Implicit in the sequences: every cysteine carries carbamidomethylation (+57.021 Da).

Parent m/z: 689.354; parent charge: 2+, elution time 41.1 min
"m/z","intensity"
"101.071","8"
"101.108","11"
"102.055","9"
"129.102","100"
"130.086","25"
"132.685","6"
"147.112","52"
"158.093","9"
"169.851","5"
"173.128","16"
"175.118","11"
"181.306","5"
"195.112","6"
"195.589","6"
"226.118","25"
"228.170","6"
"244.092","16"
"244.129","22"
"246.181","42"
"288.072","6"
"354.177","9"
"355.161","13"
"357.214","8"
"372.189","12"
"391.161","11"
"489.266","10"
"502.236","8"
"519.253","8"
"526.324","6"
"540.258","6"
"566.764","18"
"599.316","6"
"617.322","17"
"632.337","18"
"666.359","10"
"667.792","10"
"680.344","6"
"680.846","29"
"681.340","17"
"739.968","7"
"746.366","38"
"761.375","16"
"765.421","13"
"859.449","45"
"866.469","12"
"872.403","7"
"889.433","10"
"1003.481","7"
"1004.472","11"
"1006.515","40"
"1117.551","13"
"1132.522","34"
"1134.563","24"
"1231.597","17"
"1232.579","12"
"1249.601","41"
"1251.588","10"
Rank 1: KDQFLEQNEVK
Confidence: almost certain
Other possibilities: none found
Mods: none | Formula: C60H96N16O21 | Theoretical neutral mass: 1376.6936 Da | Matched intensity: 82% | Backbone bonds with an ion: 10 of 10 | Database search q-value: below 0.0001
Peaks accounted for: imm Q = 101.07; a1+ = 101.11; imm E = 102.06; y1-H2O+ = 129.10; y1-NH3+ = 130.09; y1+ = 147.11; b2-H2O+ = 226.12; y2-H2O+ = 228.17; internal DQ = 244.09; b2+ = 244.13; y2+ = 246.18; b3-H2O+ = 354.18; b3-NH3+ = 355.16; y3-H2O+ = 357.21; b3+ = 372.19; internal DQF = 391.16; y4+ = 489.27; b8++ = 502.24; b4+ = 519.25; b9++ = 566.76; y5-H2O+ = 599.32; y5+ = 617.32; b5+ = 632.34; prec-H2O++ = 680.34; prec-NH3++ = 680.85; y6+ = 746.37; b6+ = 761.38; y7+ = 859.45; b7-NH3+ = 872.40; b7+ = 889.43; b8+ = 1003.48; y8+ = 1006.52; y9-NH3+ = 1117.55; b9+ = 1132.52; y9+ = 1134.56; b10+ = 1231.60; y10-NH3+ = 1232.58; y10+ = 1249.60

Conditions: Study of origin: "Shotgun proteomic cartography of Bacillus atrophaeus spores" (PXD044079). Sample organism: Bacillus atrophaeus ATCC 9372. Recorded for this sample: strain: ATCC 9372; material: spores; extract: SDS-PAGE single band, trypsin digest. Protein cleavage by trypsin. Data acquired on Q Exactive HF.